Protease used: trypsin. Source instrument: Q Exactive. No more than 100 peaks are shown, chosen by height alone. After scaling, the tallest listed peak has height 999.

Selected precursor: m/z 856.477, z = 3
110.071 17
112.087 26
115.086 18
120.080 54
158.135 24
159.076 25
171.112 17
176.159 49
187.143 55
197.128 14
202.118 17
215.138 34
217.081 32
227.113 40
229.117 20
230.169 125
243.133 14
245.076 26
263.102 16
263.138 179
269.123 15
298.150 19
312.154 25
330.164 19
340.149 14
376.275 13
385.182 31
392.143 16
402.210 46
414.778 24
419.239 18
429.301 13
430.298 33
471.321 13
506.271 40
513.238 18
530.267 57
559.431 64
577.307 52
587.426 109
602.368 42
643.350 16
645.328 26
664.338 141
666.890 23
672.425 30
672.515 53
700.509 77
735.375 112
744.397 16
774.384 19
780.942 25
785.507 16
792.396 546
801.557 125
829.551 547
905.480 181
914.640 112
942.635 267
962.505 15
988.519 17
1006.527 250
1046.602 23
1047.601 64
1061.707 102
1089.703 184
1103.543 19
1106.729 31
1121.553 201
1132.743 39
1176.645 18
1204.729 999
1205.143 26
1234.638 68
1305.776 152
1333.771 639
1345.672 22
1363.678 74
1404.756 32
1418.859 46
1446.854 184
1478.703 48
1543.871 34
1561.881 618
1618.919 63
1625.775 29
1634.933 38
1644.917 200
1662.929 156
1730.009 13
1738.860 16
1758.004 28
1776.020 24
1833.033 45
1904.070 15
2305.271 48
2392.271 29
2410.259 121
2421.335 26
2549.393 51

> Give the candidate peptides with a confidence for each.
{"(tmt)-K(tmt)LELFDELDTLGASASRPF": "almost certain, 99%"}

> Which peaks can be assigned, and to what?
| m/z | ion |
|---|---|
| 112.09 | imm R-17 |
| 120.08 | imm F |
| 159.08 | internal-AS |
| 171.11 | internal-LG |
| 187.14 | internal-TL-28 |
| 197.13 | internal-TL-18 |
| 215.14 | internal-TL |
| 217.08 | internal-DT |
| 229.12 | internal-LD |
| 230.17 | cleaved tag |
| 243.13 | internal-LE |
| 245.08 | internal-DE |
| 263.10 | internal-FD |
| 263.14 | y2 |
| 312.15 | internal-LDT-18 |
| 330.16 | internal-LDT |
| 392.14 | internal-FDE |
| 402.21 | y3-17 |
| 419.24 | y3 |
| 506.27 | y4 |
| 559.43 | a1 |
| 577.31 | y5 |
| 587.43 | b1 |
| 664.34 | y6 |
| 672.52 | a2 |
| 700.51 | b2 |
| 735.38 | y7 |
| 774.38 | y8-18 |
| 792.40 | y8 |
| 801.56 | a3 |
| 829.55 | b3 |
| 905.48 | y9 |
| 914.64 | a4 |
| 942.64 | b4 |
| 988.52 | y10-18 |
| 1006.53 | y10 |
| 1061.71 | a5 |
| 1089.70 | b5 |
| 1103.54 | y11-18 |
| 1121.55 | y11 |
| 1204.73 | b6 |
| 1234.64 | y12 |
| 1305.78 | a7 |
| 1333.77 | b7 |
| 1345.67 | y13-18 |
| 1363.68 | y13 |
| 1418.86 | a8 |
| 1446.85 | b8 |
| 1478.70 | y14 |
| 1543.87 | b9-18 |
| 1561.88 | b9 |
| 1625.78 | y15 |
| 1634.93 | a10 |
| 1644.92 | b10-18 |
| 1662.93 | b10 |
| 1738.86 | y16 |
| 1758.00 | b11-18 |
| 1776.02 | b11 |
| 1833.03 | b12 |
| 1904.07 | b13 |
| 2305.27 | b17 |

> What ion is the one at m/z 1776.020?
At m/z 1776.020 the ion is b11, which denotes the first 11 residues (KLELFDELDTL), charge 1+.

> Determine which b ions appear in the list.
b1, b2, b3, b4, b5, b6, b7, b8, b9, b10, b11, b12, b13 and b17.

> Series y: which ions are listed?
y2, y3, y4, y5, y6, y7, y8, y9, y10, y11, y12, y13, y14, y15 and y16.